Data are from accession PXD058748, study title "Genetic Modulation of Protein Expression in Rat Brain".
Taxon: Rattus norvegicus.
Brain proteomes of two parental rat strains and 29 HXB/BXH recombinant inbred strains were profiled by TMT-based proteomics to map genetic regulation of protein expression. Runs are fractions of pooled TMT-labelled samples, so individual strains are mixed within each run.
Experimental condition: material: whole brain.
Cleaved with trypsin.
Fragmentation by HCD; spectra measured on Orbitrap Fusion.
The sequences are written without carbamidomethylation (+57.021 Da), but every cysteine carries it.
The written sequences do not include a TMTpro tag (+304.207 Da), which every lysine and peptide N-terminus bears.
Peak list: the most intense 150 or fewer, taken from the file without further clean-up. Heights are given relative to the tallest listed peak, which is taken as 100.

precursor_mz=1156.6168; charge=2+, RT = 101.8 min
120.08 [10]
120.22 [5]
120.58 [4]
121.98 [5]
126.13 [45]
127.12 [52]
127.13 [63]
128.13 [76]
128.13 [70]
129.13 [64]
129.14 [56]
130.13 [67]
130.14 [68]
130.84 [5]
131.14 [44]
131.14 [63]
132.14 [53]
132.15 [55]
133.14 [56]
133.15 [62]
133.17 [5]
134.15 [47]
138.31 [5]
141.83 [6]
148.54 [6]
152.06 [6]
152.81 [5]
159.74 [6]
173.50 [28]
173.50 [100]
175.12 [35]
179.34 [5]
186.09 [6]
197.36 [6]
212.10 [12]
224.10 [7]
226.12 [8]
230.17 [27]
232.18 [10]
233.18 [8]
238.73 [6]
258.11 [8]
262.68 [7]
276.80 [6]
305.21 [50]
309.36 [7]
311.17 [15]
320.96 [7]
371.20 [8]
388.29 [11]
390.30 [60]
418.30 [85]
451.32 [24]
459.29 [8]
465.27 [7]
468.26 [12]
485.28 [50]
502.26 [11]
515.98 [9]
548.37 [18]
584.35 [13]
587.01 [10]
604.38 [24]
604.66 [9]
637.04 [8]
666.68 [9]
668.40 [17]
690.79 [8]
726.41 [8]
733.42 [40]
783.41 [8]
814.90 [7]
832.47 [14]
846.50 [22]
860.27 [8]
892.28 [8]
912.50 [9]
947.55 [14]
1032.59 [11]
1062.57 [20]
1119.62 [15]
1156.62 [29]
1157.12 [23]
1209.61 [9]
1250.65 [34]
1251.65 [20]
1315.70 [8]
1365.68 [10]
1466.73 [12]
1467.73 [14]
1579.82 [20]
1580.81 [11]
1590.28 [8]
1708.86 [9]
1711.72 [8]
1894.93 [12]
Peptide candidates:
1) LWELTDMSSIFTVPNVR, near certain
Share of listed intensity explained: 75% | Bonds covered: 12 of 16
Peaks accounted for:
m/z 418.30: b1
m/z 128.13: reporter ion
m/z 128.13: reporter ion
m/z 130.14: reporter ion
m/z 130.13: reporter ion
m/z 129.13: reporter ion
m/z 127.13: reporter ion
m/z 131.14: reporter ion
m/z 133.15: reporter ion
m/z 390.30: a1
m/z 133.14: reporter ion
m/z 129.14: reporter ion
m/z 132.15: reporter ion
m/z 132.14: reporter ion
m/z 127.12: reporter ion
m/z 305.21: whole tag
m/z 485.28: y4
m/z 134.15: reporter ion
m/z 126.13: reporter ion
m/z 131.14: reporter ion
m/z 733.42: b3
m/z 175.12: y1
m/z 1250.65: y11
m/z 1156.62: p++
m/z 604.38: b2
m/z 1157.12: p++ iso1
m/z 846.50: b4
m/z 1579.82: y14
m/z 1062.57: b6
m/z 1251.65: y11 iso1
m/z 311.17: int(VPN)
m/z 1119.62: y10
m/z 947.55: b5
m/z 1467.73: y13 iso1
m/z 832.47: y7
m/z 584.35: y5
m/z 1894.93: y16
m/z 468.26: y4-NH3
m/z 212.10: int(PN)
m/z 1466.73: y13
m/z 1580.81: y14 iso1
m/z 1032.59: y9
m/z 120.08: imm(F)
m/z 1365.68: y12
m/z 1708.86: y15
m/z 371.20: y3-NH3